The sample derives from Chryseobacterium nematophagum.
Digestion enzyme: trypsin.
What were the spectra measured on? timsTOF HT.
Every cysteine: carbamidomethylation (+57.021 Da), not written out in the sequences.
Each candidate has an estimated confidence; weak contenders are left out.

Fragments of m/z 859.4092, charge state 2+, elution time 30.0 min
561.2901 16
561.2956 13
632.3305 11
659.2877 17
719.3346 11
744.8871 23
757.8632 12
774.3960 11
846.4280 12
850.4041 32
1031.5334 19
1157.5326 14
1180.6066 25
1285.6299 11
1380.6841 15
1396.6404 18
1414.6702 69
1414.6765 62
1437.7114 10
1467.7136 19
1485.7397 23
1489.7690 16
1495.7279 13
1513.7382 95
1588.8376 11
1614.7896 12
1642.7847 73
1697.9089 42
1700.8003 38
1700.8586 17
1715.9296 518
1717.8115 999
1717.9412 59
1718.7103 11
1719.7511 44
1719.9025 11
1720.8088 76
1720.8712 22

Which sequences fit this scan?
YSSWYKENVKEVEG
Chance of being right: 99%
Other possibilities: nothing close

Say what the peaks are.
1717.8115 precursor+; 1513.7382 b12+; 1642.7847 b13+; 1414.6702 b11+; 850.4041 precursor-H2O++; 1485.7397 a12+; 1467.7136 y12+; 1031.5334 y9+; 561.2901 y5+; 1380.6841 y11+; 1157.5326 b9+; 1495.7279 b12-H2O+; 1614.7896 a13+; 1285.6299 b10+; 774.3960 y7+

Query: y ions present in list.
y5, y7, y9, y11 and y12.

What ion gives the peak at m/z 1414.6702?
m/z 1414.6702: b11+, the first 11 residues (YSSWYKENVKE), charge 1+.